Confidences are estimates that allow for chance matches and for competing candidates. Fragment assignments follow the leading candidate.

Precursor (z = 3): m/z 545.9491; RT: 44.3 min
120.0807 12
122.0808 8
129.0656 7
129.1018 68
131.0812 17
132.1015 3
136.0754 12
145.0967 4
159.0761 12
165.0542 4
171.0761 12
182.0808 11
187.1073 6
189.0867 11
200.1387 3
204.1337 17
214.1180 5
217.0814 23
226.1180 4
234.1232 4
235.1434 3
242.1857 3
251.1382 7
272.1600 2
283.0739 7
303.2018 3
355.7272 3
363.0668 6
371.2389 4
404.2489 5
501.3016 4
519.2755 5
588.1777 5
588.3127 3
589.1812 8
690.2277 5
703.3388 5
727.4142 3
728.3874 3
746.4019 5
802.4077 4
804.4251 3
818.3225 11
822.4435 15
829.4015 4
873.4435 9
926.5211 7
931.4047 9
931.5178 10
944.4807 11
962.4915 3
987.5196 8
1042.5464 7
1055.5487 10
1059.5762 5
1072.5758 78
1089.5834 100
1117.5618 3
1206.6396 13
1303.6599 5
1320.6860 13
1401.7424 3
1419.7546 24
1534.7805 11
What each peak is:
  204.1337 y2+
  303.2018 y3+
  404.2489 y4+
  519.2755 y5+
  746.4019 y7+
  931.5178 y9+
  1059.5762 y10+
  1206.6396 y11+
  1320.6860 y12+
  1419.7546 y13+
  1534.7805 y14+
  217.0814 b2+
  1117.5618 b10+
  187.1073 y2-NH3+
  251.1382 y5-H2O++
  728.3874 y7-H2O+
  1042.5464 y10-NH3+
  1303.6599 y12-NH3+
  1401.7424 y13-H2O+
  189.0867 a2+
  120.0807 F immonium
Best candidate: TDVNFQGKNLDTVKG - 0.99
Modified residues: none | Formula: C70H114N20O25 | Calculated monoisotopic mass: 1634.8264 Da | Source protein: Plexin-B2 (PLXNB2, O15031) | Protein positions: 683-697 | Protein's organism: Homo sapiens

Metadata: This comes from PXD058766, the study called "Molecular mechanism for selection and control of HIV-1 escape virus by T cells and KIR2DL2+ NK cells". The study's record names Homo sapiens and Human immunodeficiency virus 1. Prep note: protease digestion skipped. Mass spectrometer used: Q Exactive HF.